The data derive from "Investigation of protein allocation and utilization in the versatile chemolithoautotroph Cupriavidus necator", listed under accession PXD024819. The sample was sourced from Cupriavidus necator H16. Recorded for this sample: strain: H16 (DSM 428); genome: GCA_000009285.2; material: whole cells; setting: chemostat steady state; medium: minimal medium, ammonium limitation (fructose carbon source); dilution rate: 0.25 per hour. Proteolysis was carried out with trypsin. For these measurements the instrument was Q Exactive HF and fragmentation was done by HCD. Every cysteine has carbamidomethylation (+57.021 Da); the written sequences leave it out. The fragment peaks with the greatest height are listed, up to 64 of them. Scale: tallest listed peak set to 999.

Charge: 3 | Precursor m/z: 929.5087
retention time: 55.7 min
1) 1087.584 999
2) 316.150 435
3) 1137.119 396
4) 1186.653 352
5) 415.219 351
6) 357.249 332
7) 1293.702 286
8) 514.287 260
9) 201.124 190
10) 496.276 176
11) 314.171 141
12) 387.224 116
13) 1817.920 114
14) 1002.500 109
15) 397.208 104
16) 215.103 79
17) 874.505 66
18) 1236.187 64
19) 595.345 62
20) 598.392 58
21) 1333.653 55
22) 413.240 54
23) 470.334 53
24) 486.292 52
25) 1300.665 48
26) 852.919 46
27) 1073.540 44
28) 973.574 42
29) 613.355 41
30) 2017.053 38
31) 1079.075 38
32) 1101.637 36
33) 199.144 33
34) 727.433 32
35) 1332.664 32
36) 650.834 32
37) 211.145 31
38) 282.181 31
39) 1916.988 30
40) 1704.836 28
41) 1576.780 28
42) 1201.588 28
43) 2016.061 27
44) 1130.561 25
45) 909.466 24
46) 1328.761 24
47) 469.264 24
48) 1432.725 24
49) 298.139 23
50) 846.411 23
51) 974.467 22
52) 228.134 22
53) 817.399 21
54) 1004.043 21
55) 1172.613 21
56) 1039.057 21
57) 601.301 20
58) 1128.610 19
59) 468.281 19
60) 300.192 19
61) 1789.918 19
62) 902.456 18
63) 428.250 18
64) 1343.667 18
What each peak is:
  199.144 internal VV
  201.124 b2
  211.145 internal LP
  215.103 internal VD
  228.134 internal VQ
  282.181 internal ALP
  298.139 b3-18
  314.171 internal VDV
  316.150 b3
  357.249 y3
  387.224 a4
  397.208 b4-18
  413.240 internal VDVV
  415.219 b4
  470.334 y4
  486.292 a5
  496.276 b5-18
  514.287 b5
  595.345 b6-18
  598.392 y6
  613.355 b6
  727.433 y7
  874.505 y8
  973.574 y9
  1039.057 y19^2+
  1079.075 y20-17^2+
  1087.584 y20^2+
  1101.637 y10
  1128.610 y21-17^2+
  1137.119 y21^2+
  1186.653 y22^2+
  1236.187 y23^2+
  1293.702 y24^2+
  1328.761 y13
Assignment: TVDVVVPATYRQEGAVQVFEGALPIK
Certainty: very high
Elemental formula: C127H204N32O38
Intensity explained: 83%
Bond coverage: 14 of 25
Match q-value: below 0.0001
Organism: Cupriavidus necator
Precursor neutral mass: 2785.504 Da